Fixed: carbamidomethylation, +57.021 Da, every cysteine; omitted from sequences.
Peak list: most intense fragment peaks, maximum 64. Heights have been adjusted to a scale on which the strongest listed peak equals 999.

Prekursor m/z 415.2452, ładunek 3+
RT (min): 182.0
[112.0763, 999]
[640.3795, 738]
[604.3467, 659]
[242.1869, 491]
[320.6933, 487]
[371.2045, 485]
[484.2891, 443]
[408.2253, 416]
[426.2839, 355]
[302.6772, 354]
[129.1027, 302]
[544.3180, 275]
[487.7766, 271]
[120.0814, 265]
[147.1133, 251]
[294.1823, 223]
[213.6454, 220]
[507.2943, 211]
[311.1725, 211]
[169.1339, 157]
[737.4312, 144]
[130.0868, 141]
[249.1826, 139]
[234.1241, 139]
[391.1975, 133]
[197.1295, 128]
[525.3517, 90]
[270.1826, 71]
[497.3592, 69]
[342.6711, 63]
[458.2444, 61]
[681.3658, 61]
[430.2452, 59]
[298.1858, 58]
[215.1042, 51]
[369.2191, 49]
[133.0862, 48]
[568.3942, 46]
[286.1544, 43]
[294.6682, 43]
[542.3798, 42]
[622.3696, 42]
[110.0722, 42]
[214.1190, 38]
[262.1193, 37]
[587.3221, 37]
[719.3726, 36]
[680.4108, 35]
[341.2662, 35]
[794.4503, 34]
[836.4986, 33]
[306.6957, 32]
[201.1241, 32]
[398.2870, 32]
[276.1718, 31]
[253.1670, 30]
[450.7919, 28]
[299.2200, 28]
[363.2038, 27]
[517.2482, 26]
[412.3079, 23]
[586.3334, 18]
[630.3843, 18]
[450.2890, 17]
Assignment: (carb)-ILRVDPVNFK (prob. 99%)
Formula: C57H94N16O15
Calculated mass: 1242.7085 Da
Error: +4.3 ppm
Explained intensity: 80%
Bonds covered: 9 of 9
Protein match: Hemoglobin subunit zeta (HBZ, P02008)
Species: Homo sapiens
Residues the ladder does not order: none
Fragment annotation: 147.1133 y1 +K; 294.1823 y2 +F; 408.2253 y3 +N; 507.2943 y4 +V; 604.3467 y5 +P; 302.6772 y5²⁺; 719.3726 y6 +D; 487.7766 y8²⁺ +RV; 544.3180 y9²⁺ +L; 270.1826 b2 +(carb)-IL; 426.2839 b3 +R; 213.6454 b3²⁺; 525.3517 b4 +V; 640.3795 b5 +D; 320.6933 b5²⁺; 737.4312 b6 +P; 369.2191 b6²⁺; 836.4986 b7 +V; 130.0868 y1-NH3; 276.1718 y2-H2O; 391.1975 y3-NH3; 587.3221 y5-NH3; 622.3696 b5-H2O; 129.1027 a1; 242.1869 a2; 398.2870 a3; 497.3592 a4; 169.1339 internal-PV-CO; 197.1295 internal-PV; 214.1190 internal-VN; 215.1042 internal-VD; 234.1241 internal-NF-CO; 262.1193 internal-NF; 311.1725 internal-PVN; 371.2045 internal-RVD; 458.2444 internal-PVNF; 484.2891 internal-LRVD; 120.0814 F immonium

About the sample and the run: The origin of the sample is Homo sapiens. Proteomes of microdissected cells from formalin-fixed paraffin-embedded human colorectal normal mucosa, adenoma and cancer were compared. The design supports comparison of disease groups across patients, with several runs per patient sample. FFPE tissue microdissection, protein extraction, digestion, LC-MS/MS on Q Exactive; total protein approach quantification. Recorded for this sample: material: colorectal tissue, microdissected cells (FFPE); clinical group: normal mucosa. Fragmented using HCD.